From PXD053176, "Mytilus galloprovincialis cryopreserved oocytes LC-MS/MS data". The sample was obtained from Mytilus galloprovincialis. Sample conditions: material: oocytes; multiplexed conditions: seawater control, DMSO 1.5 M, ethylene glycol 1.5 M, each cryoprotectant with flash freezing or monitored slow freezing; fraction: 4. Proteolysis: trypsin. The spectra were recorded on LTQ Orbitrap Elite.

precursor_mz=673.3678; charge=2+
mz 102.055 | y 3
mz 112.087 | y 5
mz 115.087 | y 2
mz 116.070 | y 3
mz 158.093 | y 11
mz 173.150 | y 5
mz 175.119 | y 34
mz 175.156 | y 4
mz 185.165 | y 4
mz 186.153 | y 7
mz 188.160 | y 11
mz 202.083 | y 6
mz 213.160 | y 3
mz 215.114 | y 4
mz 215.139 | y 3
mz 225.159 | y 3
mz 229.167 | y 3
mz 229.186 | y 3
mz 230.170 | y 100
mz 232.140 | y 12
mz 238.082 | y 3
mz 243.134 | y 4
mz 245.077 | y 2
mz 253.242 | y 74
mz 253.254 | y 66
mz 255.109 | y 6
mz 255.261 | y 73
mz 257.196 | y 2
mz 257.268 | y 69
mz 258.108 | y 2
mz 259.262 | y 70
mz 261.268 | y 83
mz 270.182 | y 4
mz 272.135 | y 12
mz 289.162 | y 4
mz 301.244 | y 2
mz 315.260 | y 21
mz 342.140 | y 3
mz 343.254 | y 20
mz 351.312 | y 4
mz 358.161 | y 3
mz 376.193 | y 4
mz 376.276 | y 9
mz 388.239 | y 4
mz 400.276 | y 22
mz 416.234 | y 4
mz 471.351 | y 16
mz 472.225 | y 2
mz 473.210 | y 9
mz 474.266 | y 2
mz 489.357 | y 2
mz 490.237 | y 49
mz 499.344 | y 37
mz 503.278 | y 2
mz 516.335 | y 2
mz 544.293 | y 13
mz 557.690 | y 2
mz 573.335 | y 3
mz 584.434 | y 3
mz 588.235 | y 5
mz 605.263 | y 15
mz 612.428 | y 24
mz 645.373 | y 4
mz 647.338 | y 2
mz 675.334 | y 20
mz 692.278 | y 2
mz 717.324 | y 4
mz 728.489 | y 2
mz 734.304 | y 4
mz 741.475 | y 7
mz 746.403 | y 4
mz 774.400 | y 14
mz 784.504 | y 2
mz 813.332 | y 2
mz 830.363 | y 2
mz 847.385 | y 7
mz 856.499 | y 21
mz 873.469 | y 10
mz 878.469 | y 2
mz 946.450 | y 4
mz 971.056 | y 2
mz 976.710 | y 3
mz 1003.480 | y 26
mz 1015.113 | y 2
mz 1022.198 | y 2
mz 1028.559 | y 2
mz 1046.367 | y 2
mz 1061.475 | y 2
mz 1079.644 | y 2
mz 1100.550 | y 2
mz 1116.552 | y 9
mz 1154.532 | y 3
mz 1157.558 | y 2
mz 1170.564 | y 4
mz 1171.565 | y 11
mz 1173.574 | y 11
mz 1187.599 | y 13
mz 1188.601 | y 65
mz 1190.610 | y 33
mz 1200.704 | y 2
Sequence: [+229.1629]-LGVIEDNSNR (99%)
Modifications: a TMT 6/10/11-plex tag on the N-terminus
Elemental formula: C53[13C]4H97N16[15N]O20
Calculated monoisotopic mass: 1344.7200 Da
Precursor mass error: +0.8 ppm
Share of listed intensity explained: 36%
Bonds covered: 9 of 9
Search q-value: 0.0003
Order not shown by the fragments: none
Matched peaks: 175.119 -> y_1+ | 289.162 -> y_2+ | 376.193 -> y_3+ | 490.237 -> y_4+ | 605.263 -> y_5+ | 734.304 -> y_6+ | 847.385 -> y_7+ | 1003.480 -> y_9+ | 343.254 -> b_1+ | 400.276 -> b_2+ | 499.344 -> b_3+ | 612.428 -> b_4+ | 741.475 -> b_5+ | 856.499 -> b_6+ | 158.093 -> y_1-NH3+ | 272.135 -> y_2-NH3+ | 472.225 -> y_4-H2O+ | 473.210 -> y_4-NH3+ | 588.235 -> y_5-NH3+ | 830.363 -> y_7-NH3+ | 315.260 -> a_1+ | 471.351 -> a_3+ | 584.434 -> a_4+ | 270.182 -> internal GVI | 358.161 -> internal IED | 102.055 -> imm(E) | 112.087 -> imm(R-NH3) | 230.170 -> cleaved tag
Likely co-fragmented peptide: [+229.1629]-GEQMVVIEGR/2 at m/z 673.87, with 232.140 -> y_2+ | 416.234 -> b_2+ | 474.266 -> y_4+ | 544.293 -> b_3+ | 573.335 -> y_5+ | 675.334 -> b_4+ | 774.400 -> b_5+ | 873.469 -> b_6+